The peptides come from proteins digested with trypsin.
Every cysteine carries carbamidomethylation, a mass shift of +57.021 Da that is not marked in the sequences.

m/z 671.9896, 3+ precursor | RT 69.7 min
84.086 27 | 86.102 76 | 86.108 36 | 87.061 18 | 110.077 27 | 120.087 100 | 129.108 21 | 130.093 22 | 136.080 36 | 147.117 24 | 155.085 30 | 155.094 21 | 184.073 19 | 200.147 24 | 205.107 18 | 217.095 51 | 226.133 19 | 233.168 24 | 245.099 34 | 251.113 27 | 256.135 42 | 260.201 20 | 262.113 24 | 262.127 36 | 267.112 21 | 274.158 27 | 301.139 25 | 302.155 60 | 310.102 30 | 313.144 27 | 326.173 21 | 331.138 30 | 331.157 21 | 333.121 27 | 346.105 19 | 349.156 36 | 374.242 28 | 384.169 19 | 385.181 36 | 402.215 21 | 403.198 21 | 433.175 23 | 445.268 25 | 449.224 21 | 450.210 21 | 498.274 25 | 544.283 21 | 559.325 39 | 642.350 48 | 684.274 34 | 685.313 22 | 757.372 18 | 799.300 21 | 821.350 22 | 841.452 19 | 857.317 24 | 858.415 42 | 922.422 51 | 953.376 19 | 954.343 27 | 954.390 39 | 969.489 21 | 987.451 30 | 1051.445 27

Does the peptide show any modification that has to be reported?
Yes. On the peptide: oxidation on M13.

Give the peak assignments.
147.117 -> y1, 260.201 -> y2, 374.242 -> y3, 445.268 -> y4, 559.325 -> y5, 821.350 -> y7, 922.422 -> y8, 1051.445 -> y9, 262.113 -> b2, 349.156 -> b3, 642.350 -> y6-CH4SO, 757.372 -> y7-CH4SO, 245.099 -> b2-NH3, 331.138 -> b3-H2O, 685.313 -> b7-H2O, 333.121 -> int(M[Oxidation]NA), 403.198 -> int(TPGF), 544.283 -> int(PGFIE)

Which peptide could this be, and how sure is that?
* FNSVTPGFIETDM[Oxidation]NANLK (99%)

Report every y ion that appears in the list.
y1, y2, y3, y4, y5, y7, y8 and y9.